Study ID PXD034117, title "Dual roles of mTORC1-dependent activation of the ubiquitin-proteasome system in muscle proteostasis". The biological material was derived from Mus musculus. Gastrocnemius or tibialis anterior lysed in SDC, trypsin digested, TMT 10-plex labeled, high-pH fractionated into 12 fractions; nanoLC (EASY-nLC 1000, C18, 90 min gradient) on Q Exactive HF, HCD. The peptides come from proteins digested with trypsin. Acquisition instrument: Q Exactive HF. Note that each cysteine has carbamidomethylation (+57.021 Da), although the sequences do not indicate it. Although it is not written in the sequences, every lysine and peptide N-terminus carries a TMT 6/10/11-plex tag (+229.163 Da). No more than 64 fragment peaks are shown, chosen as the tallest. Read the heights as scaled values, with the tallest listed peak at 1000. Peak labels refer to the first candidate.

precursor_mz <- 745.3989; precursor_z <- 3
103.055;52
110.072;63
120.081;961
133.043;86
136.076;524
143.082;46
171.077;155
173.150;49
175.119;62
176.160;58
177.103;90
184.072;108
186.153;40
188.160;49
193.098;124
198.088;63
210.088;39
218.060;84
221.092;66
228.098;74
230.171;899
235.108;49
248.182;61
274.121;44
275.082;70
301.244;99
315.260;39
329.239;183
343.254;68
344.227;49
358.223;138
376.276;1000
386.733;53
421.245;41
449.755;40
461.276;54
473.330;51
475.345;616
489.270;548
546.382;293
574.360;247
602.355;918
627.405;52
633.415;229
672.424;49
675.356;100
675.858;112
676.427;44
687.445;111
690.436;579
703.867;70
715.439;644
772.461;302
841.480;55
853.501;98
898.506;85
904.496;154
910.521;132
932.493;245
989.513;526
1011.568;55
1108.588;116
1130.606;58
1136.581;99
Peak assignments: immonium F at 120.081 | immonium C(cam) at 133.043 | immonium Y at 136.076 | internal-GY-CO at 193.098 | internal-GC at 218.060 | internal-GY at 221.092 | cleaved tag at 230.171 | internal-FS at 235.108 | internal-CL at 274.121 | internal-GCG at 275.082 | a(1) at 301.244 | b(1) at 329.239 | y(1) at 376.276 | a(2) at 461.276 | y(2) at 475.345 | b(2) at 489.270 | y(3) at 546.382 | a(3) at 574.360 | b(3) at 602.355 | y(4) at 633.415 | y(5)-H2O at 672.424 | a(4) at 687.445 | y(5) at 690.436 | b(4) at 715.439 | b(5) at 772.461 | y(6) at 853.501 | a(6) at 904.496 | y(7) at 910.521 | b(6) at 932.493 | b(7) at 989.513 | y(8) at 1011.568 | a(8) at 1108.588 | b(8) at 1136.581
Hits: {"VCLIGCGFSTGYGSAVK": 0.99}
Mods: only the fixed ones; Chemical formula: C93[13C]8H162N22[15N]2O28S2; Explained intensity: 83%; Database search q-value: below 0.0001; From protein: Alcohol dehydrogenase 1 (Adh1, P00329); Precursor neutral mass: 2233.175 Da; Order taken from the database: none